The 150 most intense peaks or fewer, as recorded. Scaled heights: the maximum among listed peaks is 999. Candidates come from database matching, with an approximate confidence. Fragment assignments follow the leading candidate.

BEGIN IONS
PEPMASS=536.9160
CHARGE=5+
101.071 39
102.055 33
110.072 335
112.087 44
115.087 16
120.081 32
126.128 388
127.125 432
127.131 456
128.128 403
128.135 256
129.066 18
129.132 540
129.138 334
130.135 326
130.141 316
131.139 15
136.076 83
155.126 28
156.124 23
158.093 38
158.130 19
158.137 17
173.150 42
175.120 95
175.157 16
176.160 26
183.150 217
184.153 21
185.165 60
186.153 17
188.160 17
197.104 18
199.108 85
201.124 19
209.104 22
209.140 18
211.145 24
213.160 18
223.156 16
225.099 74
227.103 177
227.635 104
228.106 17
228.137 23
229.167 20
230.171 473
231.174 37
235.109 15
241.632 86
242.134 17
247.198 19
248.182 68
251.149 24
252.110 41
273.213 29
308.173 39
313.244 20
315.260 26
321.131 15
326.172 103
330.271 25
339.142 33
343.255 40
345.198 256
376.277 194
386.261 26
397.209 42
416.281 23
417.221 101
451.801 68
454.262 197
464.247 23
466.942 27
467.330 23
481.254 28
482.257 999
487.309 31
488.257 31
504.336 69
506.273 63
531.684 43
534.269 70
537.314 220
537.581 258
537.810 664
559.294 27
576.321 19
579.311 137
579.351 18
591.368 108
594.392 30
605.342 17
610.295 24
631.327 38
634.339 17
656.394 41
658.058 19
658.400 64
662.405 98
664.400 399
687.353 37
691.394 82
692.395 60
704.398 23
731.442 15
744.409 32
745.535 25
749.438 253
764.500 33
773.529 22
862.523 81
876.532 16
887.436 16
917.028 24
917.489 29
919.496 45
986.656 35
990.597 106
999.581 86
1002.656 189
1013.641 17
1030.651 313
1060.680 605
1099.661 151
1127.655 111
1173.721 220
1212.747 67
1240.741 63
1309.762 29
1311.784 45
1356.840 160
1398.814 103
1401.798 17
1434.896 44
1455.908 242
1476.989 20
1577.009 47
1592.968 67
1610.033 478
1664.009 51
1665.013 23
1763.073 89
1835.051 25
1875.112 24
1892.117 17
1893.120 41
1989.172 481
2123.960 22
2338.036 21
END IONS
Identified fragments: 101.071 -> imm. Q, 102.055 -> imm. E, 110.072 -> imm. H, 126.128 -> tag reporter, 127.125 -> tag reporter, 127.131 -> tag reporter, 128.128 -> tag reporter, 128.135 -> tag reporter, 129.132 -> tag reporter, 129.138 -> tag reporter, 130.135 -> tag reporter, 130.141 -> tag reporter, 131.139 -> tag reporter, 230.171 -> tag ion, 231.174 -> tag ion 13C, 241.632 -> b_2(2+), 242.134 -> b_2(2+) 13C, 308.173 -> internal-VAH, 326.172 -> internal-PEV, 345.198 -> b_1, 376.277 -> y_1, 397.209 -> internal-PEVA, 454.262 -> a_2, 464.247 -> b_2-H2O, 482.257 -> b_2, 487.309 -> y_2-NH3, 504.336 -> y_2, 534.269 -> internal-PEVAH, 579.311 -> b_3, 591.368 -> y_3, 594.392 -> internal-HVK[+229.1629], 662.405 -> y_4, 749.438 -> y_5, 862.523 -> y_6, 999.581 -> y_7, 1356.840 -> y_8, 1455.908 -> y_9, 1592.968 -> y_10, 1664.009 -> y_11, 1665.013 -> y_11 13C, 1763.073 -> y_12, 1892.117 -> y_13, 1989.172 -> y_14
ID: [+229.1629]-DHPLPEVAHVK[+229.1629]HLSASQK[+229.1629]
Confidence in the match: 99%
Lower-ranked matches: none in contention
Mods: a TMT 6/10/11-plex tag on the N-terminus, a TMT 6/10/11-plex tag on K11 and a TMT 6/10/11-plex tag on K18
Elemental formula: C112[13C]12H201N30[15N]3O32
Monoisotopic mass: 2679.5429 Da
Precursor mass error: +0.3 ppm
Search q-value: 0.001
Protein's organism: Homo sapiens
Precursor neutral mass: 2679.544 Da

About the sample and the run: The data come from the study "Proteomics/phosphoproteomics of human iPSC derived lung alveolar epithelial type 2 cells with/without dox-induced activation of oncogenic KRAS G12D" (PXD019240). Organism: Homo sapiens. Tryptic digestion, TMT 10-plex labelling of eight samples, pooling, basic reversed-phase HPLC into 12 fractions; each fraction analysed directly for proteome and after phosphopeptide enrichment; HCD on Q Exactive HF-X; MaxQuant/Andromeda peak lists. Experimental condition: strain: iPSC line with NKX2-1 GFP and SFTPC tdTomato reporters; material: iPSC-derived alveolar epithelial type 2 cells; genotype: doxycycline-inducible KRAS G12D in AAVS1; extract: whole proteome; tmt mix: doxycycline vs vehicle. enzyme=trypsin. For these measurements the instrument was Q Exactive HF-X. The software merged each recognised isotope cluster into one peak at charge 1.